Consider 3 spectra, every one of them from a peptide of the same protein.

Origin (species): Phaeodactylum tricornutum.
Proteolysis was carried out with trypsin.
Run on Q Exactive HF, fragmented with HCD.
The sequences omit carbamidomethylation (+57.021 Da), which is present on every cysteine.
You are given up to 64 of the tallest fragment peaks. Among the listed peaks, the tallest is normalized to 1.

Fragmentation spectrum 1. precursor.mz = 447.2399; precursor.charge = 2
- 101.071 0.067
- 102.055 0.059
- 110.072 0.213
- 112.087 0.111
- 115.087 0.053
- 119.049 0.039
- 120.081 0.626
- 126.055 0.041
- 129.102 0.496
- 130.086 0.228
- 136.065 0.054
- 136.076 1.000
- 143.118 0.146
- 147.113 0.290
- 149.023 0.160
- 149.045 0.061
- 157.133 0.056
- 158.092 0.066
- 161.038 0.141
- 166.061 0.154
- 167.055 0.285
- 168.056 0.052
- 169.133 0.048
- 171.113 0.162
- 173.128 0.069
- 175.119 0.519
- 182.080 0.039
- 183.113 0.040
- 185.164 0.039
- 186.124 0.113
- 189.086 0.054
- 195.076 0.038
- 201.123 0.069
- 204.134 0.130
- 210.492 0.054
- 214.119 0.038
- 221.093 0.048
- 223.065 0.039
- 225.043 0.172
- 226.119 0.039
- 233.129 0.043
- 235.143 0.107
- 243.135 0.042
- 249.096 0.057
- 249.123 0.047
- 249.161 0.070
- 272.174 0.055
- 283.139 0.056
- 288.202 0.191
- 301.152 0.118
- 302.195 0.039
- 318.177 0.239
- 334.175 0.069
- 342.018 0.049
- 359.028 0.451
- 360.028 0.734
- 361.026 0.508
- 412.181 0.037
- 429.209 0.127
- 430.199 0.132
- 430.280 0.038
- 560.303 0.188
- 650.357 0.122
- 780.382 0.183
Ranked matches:
#1 LGYLENGK - 99%
Peaks accounted for:
102.055 imm E
129.102 y1-H2O+
130.086 y1-NH3+
136.076 imm Y
143.118 a2+
147.113 y1+
171.113 b2+
186.124 y2-H2O+
204.134 y2+
301.152 y3-NH3+
318.177 y3+
334.175 b3+
429.209 y4-H2O+
560.303 y5+
780.382 y7+

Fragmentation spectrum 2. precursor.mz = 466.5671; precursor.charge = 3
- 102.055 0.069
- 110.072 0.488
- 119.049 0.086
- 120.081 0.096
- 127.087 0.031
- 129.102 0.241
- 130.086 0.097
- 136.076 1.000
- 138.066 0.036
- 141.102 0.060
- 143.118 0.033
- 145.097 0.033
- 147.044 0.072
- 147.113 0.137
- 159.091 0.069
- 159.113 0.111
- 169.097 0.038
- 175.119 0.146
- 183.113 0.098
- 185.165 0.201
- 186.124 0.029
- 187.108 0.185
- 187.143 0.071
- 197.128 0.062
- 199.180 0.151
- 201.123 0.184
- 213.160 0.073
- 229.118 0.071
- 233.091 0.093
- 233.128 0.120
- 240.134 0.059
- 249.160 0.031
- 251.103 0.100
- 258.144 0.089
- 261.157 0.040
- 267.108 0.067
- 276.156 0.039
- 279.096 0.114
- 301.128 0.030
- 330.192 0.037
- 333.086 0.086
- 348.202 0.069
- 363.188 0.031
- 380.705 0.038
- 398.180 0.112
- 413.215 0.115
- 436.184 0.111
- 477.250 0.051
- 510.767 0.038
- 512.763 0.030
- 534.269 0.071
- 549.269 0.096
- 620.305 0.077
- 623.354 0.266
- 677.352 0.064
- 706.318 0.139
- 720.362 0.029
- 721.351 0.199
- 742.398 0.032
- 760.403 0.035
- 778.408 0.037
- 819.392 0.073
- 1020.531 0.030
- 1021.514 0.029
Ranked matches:
#1 YDVPYHPLHEK - 99%
Peaks accounted for:
102.055 imm E
110.072 imm H
129.102 y1-H2O+
130.086 y1-NH3+
136.076 imm Y
147.113 y1+
251.103 a2+
258.144 y2-H2O+
276.156 y2+
279.096 b2+
348.202 int. HPL
380.705 y6++
398.180 int. PYH
413.215 y3+
510.767 y8++
623.354 y5+
742.398 y6-H2O+
760.403 y6+
1020.531 y8+
Probable co-eluting peptide: VLTALCEK/2 at m/z 467.26, with b2+ 213.160, y3+ 436.184, y4+ 549.269, y5+ 620.305, y6+ 721.351

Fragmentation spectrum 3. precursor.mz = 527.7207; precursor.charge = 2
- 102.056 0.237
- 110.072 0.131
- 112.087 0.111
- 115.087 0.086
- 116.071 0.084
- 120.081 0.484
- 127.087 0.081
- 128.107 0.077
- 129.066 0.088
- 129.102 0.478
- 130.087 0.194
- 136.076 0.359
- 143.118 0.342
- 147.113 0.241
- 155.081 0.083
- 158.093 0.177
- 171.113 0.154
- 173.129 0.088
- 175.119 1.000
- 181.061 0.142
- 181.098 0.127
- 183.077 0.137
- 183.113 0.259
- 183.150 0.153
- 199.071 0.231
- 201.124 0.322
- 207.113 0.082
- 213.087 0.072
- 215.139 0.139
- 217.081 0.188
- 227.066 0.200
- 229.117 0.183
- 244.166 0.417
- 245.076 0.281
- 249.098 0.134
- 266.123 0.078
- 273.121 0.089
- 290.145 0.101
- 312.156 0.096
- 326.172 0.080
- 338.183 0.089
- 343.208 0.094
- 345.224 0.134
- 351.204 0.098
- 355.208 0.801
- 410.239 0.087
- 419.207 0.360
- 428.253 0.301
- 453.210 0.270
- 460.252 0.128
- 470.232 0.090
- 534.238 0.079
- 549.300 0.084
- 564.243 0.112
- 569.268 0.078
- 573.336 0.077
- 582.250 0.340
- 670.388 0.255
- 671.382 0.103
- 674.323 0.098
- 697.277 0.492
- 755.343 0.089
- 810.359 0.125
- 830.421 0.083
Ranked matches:
#1 EDIDEYDR - 99%
Peaks accounted for:
102.056 a1+
112.087 imm R-NH3
136.076 imm Y
158.093 y1-NH3+
175.119 y1+
217.081 a2+
227.066 b2-H2O+
245.076 b2+
273.121 y2-NH3+
290.145 y2+
453.210 y3+
564.243 y4-H2O+
582.250 y4+
697.277 y5+
810.359 y6+

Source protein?
Phosphoadenosine phosphosulphate reductase domain-containing protein (PHATR_25956, B5Y5U1).

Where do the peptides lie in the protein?
LGYLENGK (102-109), EDIDEYDR (166-173), YDVPYHPLHEK (240-250).

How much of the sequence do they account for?
Sequence coverage: 27/272 residues, 10%.